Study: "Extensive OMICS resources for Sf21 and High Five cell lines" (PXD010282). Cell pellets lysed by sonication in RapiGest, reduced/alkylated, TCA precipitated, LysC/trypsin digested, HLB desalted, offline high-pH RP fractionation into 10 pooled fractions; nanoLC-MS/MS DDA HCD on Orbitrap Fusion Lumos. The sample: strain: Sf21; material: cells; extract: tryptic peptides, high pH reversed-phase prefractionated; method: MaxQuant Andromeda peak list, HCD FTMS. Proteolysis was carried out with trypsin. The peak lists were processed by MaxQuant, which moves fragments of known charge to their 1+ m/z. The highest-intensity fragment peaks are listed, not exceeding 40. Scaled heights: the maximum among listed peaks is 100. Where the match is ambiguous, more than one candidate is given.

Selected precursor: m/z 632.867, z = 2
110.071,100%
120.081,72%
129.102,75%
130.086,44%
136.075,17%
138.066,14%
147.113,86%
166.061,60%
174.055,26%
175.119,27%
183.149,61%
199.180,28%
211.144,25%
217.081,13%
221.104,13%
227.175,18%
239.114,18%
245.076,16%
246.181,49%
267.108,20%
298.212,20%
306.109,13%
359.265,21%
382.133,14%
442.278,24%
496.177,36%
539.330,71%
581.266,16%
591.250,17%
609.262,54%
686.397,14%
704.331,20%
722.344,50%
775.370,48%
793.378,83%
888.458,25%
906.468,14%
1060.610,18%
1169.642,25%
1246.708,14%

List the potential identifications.
(+27.99)-HTDNILAIIVK
P(correct): 0.90

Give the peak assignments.
110.071 = immonium H, 147.113 = y1, 793.378 = b7, 129.102 = y1-H2O, 166.061 = b1, 609.262 = b5, 722.344 = b6, 246.181 = y2, 775.370 = b7-H2O, 130.086 = y1-NH3, 496.177 = b4, 199.180 = int IL-CO, 888.458 = b8-H2O, 359.265 = y3, 704.331 = b6-H2O, 298.212 = int ILA, 267.108 = b2, 227.175 = int IL, 239.114 = a2, 591.250 = b5-H2O, 581.266 = a5, 906.468 = b8, 382.133 = b3, 138.066 = a1, 217.081 = int TD

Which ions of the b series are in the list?
b1, b2, b3, b4, b5, b6, b7 and b8.

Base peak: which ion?
m/z 110.071, ion immonium H, the immonium ion of histidine.